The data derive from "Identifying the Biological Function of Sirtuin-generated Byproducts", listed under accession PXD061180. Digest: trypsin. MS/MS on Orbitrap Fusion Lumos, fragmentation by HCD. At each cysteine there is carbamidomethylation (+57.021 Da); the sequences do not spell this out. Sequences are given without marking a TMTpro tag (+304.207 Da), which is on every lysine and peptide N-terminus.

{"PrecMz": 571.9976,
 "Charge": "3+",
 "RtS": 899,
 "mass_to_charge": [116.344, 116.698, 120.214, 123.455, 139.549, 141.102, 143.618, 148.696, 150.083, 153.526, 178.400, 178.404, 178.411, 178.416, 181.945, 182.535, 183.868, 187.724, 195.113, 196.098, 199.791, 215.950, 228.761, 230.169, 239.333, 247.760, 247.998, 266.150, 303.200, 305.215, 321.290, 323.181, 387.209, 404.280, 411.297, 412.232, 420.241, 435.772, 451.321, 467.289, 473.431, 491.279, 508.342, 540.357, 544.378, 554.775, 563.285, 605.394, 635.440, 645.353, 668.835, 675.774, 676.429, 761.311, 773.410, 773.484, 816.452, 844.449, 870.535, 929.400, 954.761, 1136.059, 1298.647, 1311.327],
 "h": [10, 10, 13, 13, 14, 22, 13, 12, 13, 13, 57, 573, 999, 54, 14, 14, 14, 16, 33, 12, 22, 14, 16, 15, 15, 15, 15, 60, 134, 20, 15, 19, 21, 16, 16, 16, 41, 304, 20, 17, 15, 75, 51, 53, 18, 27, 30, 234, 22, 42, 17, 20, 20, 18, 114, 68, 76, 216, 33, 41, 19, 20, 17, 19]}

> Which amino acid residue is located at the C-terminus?
K (lysine).

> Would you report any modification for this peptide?
No modification to report.

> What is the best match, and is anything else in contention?
DAPGAGAPPAPGK
Match probability: 99%
Next best: n/a

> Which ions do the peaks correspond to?
- internal APP, 266.150
- y3++, 303.200
- tag ion, 305.215
- b1, 420.241
- y6++, 435.772
- y1, 451.321
- b2, 491.279
- y2, 508.342
- y3, 605.394
- b4, 645.353
- y4, 676.429
- b6, 773.410
- y5, 773.484
- a7, 816.452
- b7, 844.449
- y6, 870.535